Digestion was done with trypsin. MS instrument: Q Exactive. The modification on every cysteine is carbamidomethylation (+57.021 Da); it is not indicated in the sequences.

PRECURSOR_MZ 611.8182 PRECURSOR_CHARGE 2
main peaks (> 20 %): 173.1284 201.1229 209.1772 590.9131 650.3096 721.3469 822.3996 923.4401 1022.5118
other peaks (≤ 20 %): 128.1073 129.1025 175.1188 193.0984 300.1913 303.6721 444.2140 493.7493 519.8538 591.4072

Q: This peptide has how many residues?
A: It contains 12 residues.

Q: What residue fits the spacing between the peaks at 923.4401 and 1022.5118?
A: The residue matching the gap of 99.0717 is valine (V), residue mass 99.0684.

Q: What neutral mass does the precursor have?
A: The expression (m/z − 1.00728) × 2 evaluates to 1221.622 Da.

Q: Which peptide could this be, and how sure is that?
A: TVVTTAGTTSER
Conf.: confident

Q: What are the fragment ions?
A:
* 175.1188 = y1
* 650.3096 = y6
* 721.3469 = y7
* 822.3996 = y8
* 923.4401 = y9
* 1022.5118 = y10
* 201.1229 = b2
* 300.1913 = b3
* 173.1284 = a2

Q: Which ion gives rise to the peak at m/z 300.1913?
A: m/z 300.1913 is identified as b3, representing the first 3 residues (TVV), charge 1+.